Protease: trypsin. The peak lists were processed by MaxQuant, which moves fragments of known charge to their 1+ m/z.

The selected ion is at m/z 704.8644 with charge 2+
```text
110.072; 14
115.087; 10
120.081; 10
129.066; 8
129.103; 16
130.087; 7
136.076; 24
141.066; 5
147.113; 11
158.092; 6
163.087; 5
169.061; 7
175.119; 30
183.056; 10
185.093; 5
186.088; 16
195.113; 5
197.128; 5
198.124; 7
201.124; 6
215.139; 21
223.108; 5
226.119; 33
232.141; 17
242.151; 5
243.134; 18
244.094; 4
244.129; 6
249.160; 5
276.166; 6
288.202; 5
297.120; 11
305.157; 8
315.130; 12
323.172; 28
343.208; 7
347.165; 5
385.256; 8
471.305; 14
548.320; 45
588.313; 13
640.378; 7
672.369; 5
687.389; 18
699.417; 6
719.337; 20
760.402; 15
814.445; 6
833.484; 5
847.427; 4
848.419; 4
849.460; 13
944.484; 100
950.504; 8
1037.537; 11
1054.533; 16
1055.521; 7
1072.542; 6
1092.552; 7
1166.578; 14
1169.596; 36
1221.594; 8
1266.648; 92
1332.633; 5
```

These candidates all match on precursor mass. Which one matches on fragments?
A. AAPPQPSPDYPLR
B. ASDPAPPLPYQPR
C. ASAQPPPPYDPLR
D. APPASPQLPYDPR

Pick A, AAPPQPSPDYPLR. Counting the matched b and y ions gives 10 for A, 1 for B, 4 for C and 3 for D.

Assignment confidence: 99%
Peak labels: 944.48 y8, 1266.65 y11, 548.32 y4, 1169.60 y10, 226.12 internal PQ, 175.12 y1, 323.17 internal PPQ, 136.08 Y immonium, 1054.53 y9-H2O, 760.40 y6, 115.09 a2, 385.26 y3, 1055.52 y9-NH3, 198.12 internal PQ-CO, 1072.54 y9, 158.09 y1-NH3, 195.11 internal PP, 185.09 internal PS, 288.20 y2, 847.43 y7